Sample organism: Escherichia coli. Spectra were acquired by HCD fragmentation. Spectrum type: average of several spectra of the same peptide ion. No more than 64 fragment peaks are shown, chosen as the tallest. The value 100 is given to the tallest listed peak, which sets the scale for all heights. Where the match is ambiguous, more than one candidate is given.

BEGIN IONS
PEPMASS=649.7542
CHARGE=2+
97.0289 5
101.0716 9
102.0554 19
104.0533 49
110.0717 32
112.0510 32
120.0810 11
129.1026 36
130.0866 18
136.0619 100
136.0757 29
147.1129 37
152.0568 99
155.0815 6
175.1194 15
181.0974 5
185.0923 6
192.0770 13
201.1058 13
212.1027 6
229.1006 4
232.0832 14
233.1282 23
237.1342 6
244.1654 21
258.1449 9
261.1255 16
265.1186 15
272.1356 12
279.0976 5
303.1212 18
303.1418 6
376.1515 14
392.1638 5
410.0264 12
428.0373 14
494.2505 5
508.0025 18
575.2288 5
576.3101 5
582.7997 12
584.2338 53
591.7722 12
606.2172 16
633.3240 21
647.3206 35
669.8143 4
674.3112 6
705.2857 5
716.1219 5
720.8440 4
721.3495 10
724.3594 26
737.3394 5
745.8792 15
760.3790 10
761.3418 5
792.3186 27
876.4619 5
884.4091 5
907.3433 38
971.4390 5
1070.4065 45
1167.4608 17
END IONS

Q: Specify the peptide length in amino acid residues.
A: Length: 10 residues.

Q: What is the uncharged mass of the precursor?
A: Evaluating 2 × (m/z − 1.00728) gives 1297.494 Da.

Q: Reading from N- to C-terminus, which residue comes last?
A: K, lysine.

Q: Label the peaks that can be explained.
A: y(1) 147.1129, y(4) 606.2172, y(5) 705.2857, y(6) 792.3186, y(7) 907.3433, y(8) 1070.4065, y(9) 1167.4608, y(9)++ 584.2338, b(2) 229.1006, b(3) 392.1638, y(1)-H2O 129.1026, y(1)-NH3 130.0866, y(2)-H2O 258.1449, y(9)-H2O++ 575.2288, a(2) 201.1058, int. PYD 376.1515, imm E 102.0554, imm M 104.0533, imm Y 136.0757

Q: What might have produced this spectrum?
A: MPYDSVY(ph)SEK (99%)

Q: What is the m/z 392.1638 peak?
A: Identity of m/z 392.1638: b(3) - the first 3 residues (MPY), charge 1+.

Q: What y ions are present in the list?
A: y1, y4, y5, y6, y7, y8 and y9.

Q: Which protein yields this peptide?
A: Putrescine export system permease protein SapC (sapC, P0AGH5), residues 1 to 10.